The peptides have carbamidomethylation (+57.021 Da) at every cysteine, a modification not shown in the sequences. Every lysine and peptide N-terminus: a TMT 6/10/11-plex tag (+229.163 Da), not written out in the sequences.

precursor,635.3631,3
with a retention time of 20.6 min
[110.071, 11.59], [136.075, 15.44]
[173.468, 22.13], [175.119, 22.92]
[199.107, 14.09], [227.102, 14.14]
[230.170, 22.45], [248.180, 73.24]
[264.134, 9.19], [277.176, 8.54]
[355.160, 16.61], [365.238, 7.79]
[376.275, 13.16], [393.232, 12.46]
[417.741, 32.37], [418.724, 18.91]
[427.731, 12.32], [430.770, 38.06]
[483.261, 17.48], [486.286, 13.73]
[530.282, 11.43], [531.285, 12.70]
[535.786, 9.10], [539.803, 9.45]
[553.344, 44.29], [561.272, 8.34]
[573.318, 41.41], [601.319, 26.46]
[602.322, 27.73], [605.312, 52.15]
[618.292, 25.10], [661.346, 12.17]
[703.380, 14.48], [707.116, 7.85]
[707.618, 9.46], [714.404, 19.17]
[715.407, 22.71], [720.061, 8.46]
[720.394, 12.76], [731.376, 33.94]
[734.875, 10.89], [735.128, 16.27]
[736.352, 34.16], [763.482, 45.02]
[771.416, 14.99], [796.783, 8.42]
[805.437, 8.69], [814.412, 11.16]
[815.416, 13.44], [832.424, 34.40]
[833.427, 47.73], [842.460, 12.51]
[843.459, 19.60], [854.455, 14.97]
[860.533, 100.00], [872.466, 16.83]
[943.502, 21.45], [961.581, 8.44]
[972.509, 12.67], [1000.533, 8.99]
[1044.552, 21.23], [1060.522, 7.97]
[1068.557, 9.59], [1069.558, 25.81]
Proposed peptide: QQSPTTATPPIPAIPR (very high)
Modifications: only the fixed ones
Chemical formula: C82[13C]4H143N22[15N]O25
Calculated mass: 1903.0730 Da
Mass error: -2.9 ppm
Bonds covered: 9 of 15
Protein match: Putative calcium ion binding protein (CTHT_0015240, G0S1Y0)
Position in protein: 242-257
Organism: Chaetomium thermophilum
Neutral mass: 1903.067 Da
Annotation: 860.533 y8, 763.482 y7, 553.344 y5, 573.318 b3, 430.770 y8²⁺, 175.119 y1, 230.170 whole tag, 943.502 b7, 1044.552 b8, 872.466 b6, 771.416 b5, 854.455 b6-H2O, 486.286 b2, 277.176 y5²⁺, 961.581 y9

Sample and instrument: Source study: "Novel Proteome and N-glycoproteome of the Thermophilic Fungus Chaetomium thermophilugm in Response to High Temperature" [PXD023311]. Species: Thermochaetoides thermophila. Experimental condition: strain: CGMCC 3.17990; material: mycelium; medium: CCM medium; time: 3 days growth; temperature: 30, 50 and 55 °C mixed in one TMT set; fraction: 1. Protein cleavage by trypsin. MS instrument: Q Exactive Plus | fragmentation: HCD.